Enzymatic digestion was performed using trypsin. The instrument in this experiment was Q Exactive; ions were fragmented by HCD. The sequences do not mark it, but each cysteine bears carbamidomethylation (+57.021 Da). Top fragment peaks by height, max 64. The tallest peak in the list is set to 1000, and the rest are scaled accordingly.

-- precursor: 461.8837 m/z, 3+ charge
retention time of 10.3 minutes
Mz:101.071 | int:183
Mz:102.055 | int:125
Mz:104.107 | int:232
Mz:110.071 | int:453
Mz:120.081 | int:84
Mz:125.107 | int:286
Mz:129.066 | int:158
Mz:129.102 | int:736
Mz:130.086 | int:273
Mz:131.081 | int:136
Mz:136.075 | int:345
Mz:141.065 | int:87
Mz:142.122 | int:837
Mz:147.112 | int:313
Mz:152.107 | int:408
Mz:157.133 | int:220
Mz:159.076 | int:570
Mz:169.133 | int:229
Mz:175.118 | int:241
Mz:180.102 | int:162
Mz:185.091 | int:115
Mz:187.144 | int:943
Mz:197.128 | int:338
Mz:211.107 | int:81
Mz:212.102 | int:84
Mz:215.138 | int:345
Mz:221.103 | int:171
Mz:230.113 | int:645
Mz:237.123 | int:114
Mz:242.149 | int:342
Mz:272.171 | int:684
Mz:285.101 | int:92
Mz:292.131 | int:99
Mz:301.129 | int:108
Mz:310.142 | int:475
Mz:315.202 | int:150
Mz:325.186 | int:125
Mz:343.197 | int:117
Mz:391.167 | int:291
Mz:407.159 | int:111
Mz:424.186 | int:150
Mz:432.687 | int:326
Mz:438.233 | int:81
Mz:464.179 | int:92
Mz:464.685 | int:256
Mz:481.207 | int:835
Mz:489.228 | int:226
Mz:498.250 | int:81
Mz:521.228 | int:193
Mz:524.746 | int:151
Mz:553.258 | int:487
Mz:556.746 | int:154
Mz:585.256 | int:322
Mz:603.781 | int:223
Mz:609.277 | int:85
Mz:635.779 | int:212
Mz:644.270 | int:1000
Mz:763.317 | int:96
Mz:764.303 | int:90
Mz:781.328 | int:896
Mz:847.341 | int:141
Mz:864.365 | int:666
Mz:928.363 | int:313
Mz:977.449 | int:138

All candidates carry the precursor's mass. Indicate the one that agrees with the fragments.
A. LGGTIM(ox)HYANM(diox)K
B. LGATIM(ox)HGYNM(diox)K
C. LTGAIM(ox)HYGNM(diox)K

Answer: C

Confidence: 90%
Peaks accounted for: internal GA-CO at 101.071 | Imm-H at 110.071 | internal GA at 129.066 | y1-H2O at 129.102 | y1-NH3 at 130.086 | internal TG-CO at 131.081 | Imm-Y at 136.075 | internal TG-H2O at 141.065 | y1 at 147.112 | internal TG at 159.076 | a2 at 187.144 | b2-H2O at 197.128 | internal TGA-H2O at 212.102 | b2 at 215.138 | internal TGA at 230.113 | internal GAI at 242.149 | internal M(ox)H at 285.101 | y2-H2O at 292.131 | internal HY at 301.129 | y2 at 310.142 | a4 at 315.202 | b4-H2O at 325.186 | b4 at 343.197 | y6++ at 391.167 | y3-NH3 at 407.159 | y3 at 424.186 | y7-CH4SO++ at 432.687 | y4-NH3 at 464.179 | y7++ at 464.685 | y4 at 481.207 | y8-CH4SO++ at 489.228 | y8++ at 521.228 | y9-CH4SO++ at 524.746 | y10-CH4SO++ at 553.258 | y9++ at 556.746 | y10++ at 585.256 | y11-CH4SO++ at 603.781 | y11++ at 635.779 | y5 at 644.270 | y6-NH3 at 764.303 | y6 at 781.328 | y7-CH4SO at 864.365 | y7 at 928.363 | y8-CH4SO at 977.449